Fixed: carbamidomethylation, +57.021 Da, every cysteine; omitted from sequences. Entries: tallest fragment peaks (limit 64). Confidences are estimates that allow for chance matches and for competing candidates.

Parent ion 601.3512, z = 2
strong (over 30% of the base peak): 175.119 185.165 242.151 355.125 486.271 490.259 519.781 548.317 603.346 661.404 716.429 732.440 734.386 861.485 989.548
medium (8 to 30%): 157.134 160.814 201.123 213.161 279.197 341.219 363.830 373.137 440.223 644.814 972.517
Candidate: VLQEALPYIR - 99%
Modifications: none; Chemical formula: C56H92N14O15; Error: +1.0 ppm; Protein match: Acetylglutamate kinase (argB, O67848); Protein positions: 10-19; Taxon: Aquifex aeolicus; Order not fixed by the main ion series: V1-L2, P7-I9
Interpreted peaks: y1 = 175.119 | y4 = 548.317 | y5 = 661.404 | y6 = 732.440 | y7 = 861.485 | y8 = 989.548 | b2 = 213.161 | b3 = 341.219 | y8-17 = 972.517 | y8-18(2+) = 486.271 | a2 = 185.165 | int. LQ = 242.151
Further peaks fit a co-eluting peptide: EGADIIILSDR, charge 2, m/z 601.33; its peaks: b4 = 373.137 | y4 = 490.259 | y5 = 603.346 | y6 = 716.429

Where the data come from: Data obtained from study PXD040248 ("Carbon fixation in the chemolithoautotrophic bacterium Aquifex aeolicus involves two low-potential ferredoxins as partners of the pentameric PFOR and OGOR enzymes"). The sample was obtained from Aquifex aeolicus. Experimental condition: strain: VF5; material: cells; medium: SME mineral medium with H2/CO2 and thiosulfate; time: late exponential phase; extract: soluble fraction. Peptides were produced with trypsin as the protease. The measurements used Q Exactive as the mass spectrometer and HCD for fragmentation.